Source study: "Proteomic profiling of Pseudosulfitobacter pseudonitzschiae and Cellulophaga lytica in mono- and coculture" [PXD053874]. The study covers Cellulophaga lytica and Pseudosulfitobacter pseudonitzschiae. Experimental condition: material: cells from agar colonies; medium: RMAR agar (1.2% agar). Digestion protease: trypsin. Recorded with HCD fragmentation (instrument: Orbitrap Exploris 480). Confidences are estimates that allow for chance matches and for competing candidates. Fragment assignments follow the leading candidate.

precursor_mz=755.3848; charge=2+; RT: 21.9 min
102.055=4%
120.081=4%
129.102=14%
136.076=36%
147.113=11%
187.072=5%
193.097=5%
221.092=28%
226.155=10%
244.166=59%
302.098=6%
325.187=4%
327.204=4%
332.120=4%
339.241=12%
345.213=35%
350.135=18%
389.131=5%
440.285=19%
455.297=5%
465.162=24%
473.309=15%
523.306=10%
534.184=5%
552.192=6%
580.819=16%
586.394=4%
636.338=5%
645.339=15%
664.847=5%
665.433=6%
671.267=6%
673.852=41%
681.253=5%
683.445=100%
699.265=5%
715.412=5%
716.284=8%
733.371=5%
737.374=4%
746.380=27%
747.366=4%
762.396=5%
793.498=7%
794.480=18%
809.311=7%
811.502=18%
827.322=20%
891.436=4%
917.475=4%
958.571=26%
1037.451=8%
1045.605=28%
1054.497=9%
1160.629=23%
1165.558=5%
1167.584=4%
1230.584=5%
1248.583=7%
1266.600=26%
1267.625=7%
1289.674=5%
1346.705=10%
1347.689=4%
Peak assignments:
- y1+ +K, 147.113
- y2+ +P, 244.166
- y3+ +T, 345.213
- y4+ +K, 473.309
- y5+ +I, 586.394
- y6+ +P, 683.445
- y7+ +Q, 811.502
- y8+ +F, 958.571
- y9+ +S, 1045.605
- y9++, 523.306
- y10+ +D, 1160.629
- y10++, 580.819
- y11+ +E, 1289.674
- y11++, 645.339
- y12+ +G, 1346.705
- y12++, 673.852
- b2+ +YG, 221.092
- b3+ +E, 350.135
- b4+ +D, 465.162
- b5+ +S, 552.192
- b6+ +F, 699.265
- b7+ +Q, 827.322
- b9+ +PI, 1037.451
- b10+ +K, 1165.558
- b11+ +T, 1266.600
- y1-H2O+, 129.102
- y2-H2O+, 226.155
- y3-H2O+, 327.204
- y4-H2O+, 455.297
- y6-H2O+, 665.433
- y7-H2O+, 793.498
- y7-NH3+, 794.480
- y11-H2O++, 636.338
- y12-H2O++, 664.847
- b5-H2O+, 534.184
- b6-H2O+, 681.253
- b7-H2O+, 809.311
- b11-H2O+, 1248.583
- a2+, 193.097
- a6+, 671.267
- p-H2O++, 746.380
- GE internal, 187.072
- GED internal, 302.098
- PIK internal, 339.241
- GEDS internal, 389.131
- PIKT internal, 440.285
- imm(E), 102.055
- imm(F), 120.081
- imm(Y), 136.076
Interpretation: YGEDSFQPIKTPK
Confidence: 99%
Mods: none; Formula: C69H104N16O22; Monoisotopic mass: 1508.7511 Da; Precursor mass error: +2.6 ppm; Intensity explained: 91%; Backbone bonds with an ion: 12 of 12; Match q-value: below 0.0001; Taxon: Cellulophaga lytica